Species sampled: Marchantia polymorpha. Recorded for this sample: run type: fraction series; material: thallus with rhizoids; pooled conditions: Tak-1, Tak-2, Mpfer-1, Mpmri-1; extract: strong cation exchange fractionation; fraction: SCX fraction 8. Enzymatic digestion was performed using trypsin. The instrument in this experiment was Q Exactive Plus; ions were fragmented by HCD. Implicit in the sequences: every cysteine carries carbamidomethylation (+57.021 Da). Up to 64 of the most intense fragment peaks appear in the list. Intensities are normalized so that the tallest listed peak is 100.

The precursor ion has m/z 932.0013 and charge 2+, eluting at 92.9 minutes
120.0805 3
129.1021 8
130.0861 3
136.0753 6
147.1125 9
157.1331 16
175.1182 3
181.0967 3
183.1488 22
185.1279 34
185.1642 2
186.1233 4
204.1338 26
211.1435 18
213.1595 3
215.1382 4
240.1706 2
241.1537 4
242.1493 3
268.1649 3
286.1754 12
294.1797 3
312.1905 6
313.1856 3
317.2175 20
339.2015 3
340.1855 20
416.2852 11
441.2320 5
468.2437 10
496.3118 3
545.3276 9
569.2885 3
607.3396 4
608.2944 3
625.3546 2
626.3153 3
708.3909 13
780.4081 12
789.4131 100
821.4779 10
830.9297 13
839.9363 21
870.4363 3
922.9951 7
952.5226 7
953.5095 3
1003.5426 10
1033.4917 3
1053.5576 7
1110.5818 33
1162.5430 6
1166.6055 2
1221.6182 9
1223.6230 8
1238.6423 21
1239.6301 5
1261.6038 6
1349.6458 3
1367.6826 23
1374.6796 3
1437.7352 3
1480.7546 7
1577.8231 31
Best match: ALTPLEQGTMLYEVIGK (0.99)
PTMs: none | Chemical formula: C84H139N19O26S | Precursor mass error: +1.1 ppm | Explained intensity: 87% | Bonds covered: 15 of 16 | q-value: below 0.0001
Identified fragments: 129.10 [y1-H2O], 130.09 [y1-NH3], 136.08 [immonium Y], 147.11 [y1], 157.13 [a2], 183.15 [internal PL-CO], 185.13 [b2], 185.16 [internal VI-CO], 186.12 [y2-H2O], 204.13 [y2], 211.14 [internal PL], 213.16 [internal VI], 215.14 [internal LT], 268.16 [b3-H2O], 286.18 [b3], 294.18 [internal LTP-H2O], 312.19 [internal LTP], 317.22 [y3], 340.19 [internal PLE], 416.29 [y4], 441.23 [internal TPLE], 468.24 [y8-NH3²⁺], 496.31 [b5], 545.33 [y5], 607.34 [b6-H2O], 625.35 [b6], 626.32 [internal PLEQGT], 708.39 [y6], 780.41 [y14-H2O²⁺], 789.41 [y14²⁺], 821.48 [y7], 830.93 [y15-H2O²⁺], 839.94 [y15²⁺], 923.00 [prec-H2O²⁺], 952.52 [y8], 1053.56 [y9], 1110.58 [y10], 1221.62 [y11-NH3], 1238.64 [y11], 1367.68 [y12], 1480.75 [y13], 1577.82 [y14]